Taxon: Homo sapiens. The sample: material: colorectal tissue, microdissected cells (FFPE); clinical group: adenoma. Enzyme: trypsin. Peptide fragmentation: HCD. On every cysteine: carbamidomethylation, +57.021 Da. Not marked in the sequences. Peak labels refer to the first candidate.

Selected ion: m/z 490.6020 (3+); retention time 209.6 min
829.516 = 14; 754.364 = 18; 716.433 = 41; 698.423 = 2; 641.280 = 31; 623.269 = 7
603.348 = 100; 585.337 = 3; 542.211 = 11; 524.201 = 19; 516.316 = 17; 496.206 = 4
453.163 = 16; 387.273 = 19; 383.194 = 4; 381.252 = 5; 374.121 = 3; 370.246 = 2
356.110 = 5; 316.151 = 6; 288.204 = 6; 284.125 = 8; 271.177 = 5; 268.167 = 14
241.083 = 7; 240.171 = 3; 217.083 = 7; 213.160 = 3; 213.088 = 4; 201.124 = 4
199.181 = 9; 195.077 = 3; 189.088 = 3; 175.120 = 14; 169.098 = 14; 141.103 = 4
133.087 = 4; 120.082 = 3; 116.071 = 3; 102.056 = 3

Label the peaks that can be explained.
102.056 a1, 141.103 int(PA-CO), 169.098 int(PA), 175.120 y1, 189.088 int(SE-CO), 201.124 int(IS), 213.088 int(DP), 213.160 int(VL), 217.083 int(SE), 241.083 b2-H2O, 268.167 int(PAV), 271.177 y2-NH3, 284.125 int(DPA), 288.204 y2, 316.151 int(SEV), 356.110 b3-H2O, 370.246 y3-NH3, 374.121 b3, 381.252 int(PAVL), 383.194 int(DPAV), 387.273 y3, 453.163 b4-H2O, 516.316 y4, 524.201 b5-H2O, 542.211 b5, 585.337 y5-H2O, 603.348 y5, 623.269 b6-H2O, 641.280 b6, 698.423 y6-H2O, 716.433 y6, 754.364 b7, 829.516 y7

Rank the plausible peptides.
EEDPAVLISEVLR (confidence 99%)